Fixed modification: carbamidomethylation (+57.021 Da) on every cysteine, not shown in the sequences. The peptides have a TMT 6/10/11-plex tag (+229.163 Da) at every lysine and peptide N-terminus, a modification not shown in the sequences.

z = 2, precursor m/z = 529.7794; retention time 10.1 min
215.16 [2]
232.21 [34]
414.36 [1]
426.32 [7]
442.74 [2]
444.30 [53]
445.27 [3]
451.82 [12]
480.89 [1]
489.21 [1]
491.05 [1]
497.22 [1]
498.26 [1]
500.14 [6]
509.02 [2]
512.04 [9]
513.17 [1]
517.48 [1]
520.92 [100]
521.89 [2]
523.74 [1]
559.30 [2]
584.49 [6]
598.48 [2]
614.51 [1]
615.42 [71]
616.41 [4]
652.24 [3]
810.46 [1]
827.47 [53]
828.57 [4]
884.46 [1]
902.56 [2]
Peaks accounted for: 232.21 y2 +GR | 444.30 y4 +PD | 615.42 b3 +NRD | 827.47 b5 +PD | 884.46 b6 +G | 442.74 b6^2 | 426.32 y4-H2O | 520.92 prec-H2O^2 | 445.27 y4 iso1 | 616.41 b3 iso1 | 828.57 b5 iso1
Best match: NRDPDGR
Probability: 0.98
Precursor mass error: -2.4 ppm
Source protein: Cyclin-Y (CCNY, Q8ND76)
Location: 133-139
Taxon: Homo sapiens
Precursor neutral mass: 1057.544 Da
Order not shown by the fragments: N1-D3, P4-D5

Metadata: The sample under study is from Homo sapiens. The digest was prepared with trypsin. Acquisition details: instrument Orbitrap Fusion Lumos, fragmentation CID. Fragment tolerance: 0.5 m/z.